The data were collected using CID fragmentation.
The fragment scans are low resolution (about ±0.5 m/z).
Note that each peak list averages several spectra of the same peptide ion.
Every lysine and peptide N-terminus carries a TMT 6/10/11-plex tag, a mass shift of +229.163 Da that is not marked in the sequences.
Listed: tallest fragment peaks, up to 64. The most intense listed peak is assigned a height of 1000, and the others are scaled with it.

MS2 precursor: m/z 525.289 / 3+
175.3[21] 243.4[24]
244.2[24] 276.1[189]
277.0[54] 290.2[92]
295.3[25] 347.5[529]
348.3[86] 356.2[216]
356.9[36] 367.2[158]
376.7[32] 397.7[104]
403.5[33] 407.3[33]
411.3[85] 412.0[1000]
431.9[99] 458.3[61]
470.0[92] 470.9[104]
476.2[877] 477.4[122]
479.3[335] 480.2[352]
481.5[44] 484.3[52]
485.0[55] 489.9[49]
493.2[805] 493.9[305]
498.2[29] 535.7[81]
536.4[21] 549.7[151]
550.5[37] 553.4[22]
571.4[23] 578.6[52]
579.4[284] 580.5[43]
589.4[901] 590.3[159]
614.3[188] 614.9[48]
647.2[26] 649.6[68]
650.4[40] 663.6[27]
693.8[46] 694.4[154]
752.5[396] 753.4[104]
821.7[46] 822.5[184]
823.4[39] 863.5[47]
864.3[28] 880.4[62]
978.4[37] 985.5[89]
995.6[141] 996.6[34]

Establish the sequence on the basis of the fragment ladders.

The 3+ precursor ion, m/z 525.289, has neutral mass 1572.845 Da.

y series, reading in from the C-terminus, initial value water plus a proton (19.018):
y2 276.1: +257.1 = a gap that could be A + W, or E + Q, or R + T
y4 476.2: +200.1 = a gap that could be A + E, or C + P, or L/I + S, or T + V
y5 589.4: +113.2 = L/I
y6 752.5: +163.1 = Y
y7 880.4: +127.9 = Q
y8 995.6: +115.2 = D
From the last y ion up to MH+: 578.3 = a gap that could be W + Y, after taking off the terminal +229.16

Series: b; read from: N-terminus; start: a proton (1.007):
b1 367.2: +366.2 = H with the terminal +229.16
b2 480.2: +113.0 = L/I
b3 579.4: +99.2 = V
b4 694.4: +115.0 = D
b5 822.5: +128.1 = Q
b6 985.5: +163.0 = Y

Together the steps give HLVDQYL[gap 200.1][gap 257.1], with each open stretch written as its mass. Mass does not tell L from I, so L stands for either.

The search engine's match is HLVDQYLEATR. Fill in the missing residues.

200.1 = EA (calculated 200.080)
257.1 = TR (calculated 257.149)
Whole peptide: calculated 1572.846 Da, measured 1572.845.

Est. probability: 0.99
Assignments: 276.1 = y(2), 476.2 = y(4), 589.4 = y(5), 295.3 = y(5)^2, 752.5 = y(6), 376.7 = y(6)^2, 880.4 = y(7), 995.6 = y(8), 498.2 = y(8)^2, 367.2 = b(1), 480.2 = b(2), 579.4 = b(3), 290.2 = b(3)^2, 694.4 = b(4), 822.5 = b(5), 412.0 = b(5)^2, 985.5 = b(6), 493.2 = b(6)^2, 549.7 = b(7)^2, 614.3 = b(8)^2, 458.3 = y(4)-H2O, 863.5 = y(7)-NH3, 431.9 = y(7)-H2O^2, 978.4 = y(8)-NH3, 477.4 = y(4) iso1, 580.5 = b(3) iso1, 590.3 = y(5) iso1, 753.4 = y(6) iso1, 823.4 = b(5) iso1, 864.3 = y(7)-NH3 iso1, 996.6 = y(8) iso1